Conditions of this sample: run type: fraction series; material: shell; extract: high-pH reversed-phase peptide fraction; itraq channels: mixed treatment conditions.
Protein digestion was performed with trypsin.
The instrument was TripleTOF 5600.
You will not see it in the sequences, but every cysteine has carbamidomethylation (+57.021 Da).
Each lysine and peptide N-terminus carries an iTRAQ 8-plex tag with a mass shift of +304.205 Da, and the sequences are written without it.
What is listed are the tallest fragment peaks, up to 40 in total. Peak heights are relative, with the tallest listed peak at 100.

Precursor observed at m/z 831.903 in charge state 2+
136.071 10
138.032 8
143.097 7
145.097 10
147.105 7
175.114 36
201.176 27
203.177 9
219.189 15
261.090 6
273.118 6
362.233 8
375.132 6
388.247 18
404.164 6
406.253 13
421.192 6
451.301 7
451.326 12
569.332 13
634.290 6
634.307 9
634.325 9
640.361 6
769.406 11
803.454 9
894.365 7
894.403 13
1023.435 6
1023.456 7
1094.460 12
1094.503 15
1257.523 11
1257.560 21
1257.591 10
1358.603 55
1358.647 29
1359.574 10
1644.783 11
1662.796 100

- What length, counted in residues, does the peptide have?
  Its length is 11 residues.

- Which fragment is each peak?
  421.192: y3 +MDR
634.290: y5 +NV
894.365: y7 +ME
1023.435: y8 +E
1094.460: y9 +A
1257.523: y10 +Y
406.253: b1 +T
569.332: b2 +Y
640.361: b3 +A
769.406: b4 +E
273.118: y2-NH3
404.164: y3-NH3

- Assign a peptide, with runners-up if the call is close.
  TYAEMENVMDR
Confidence in the match: 0.99

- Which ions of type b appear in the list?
  b1, b2, b3 and b4.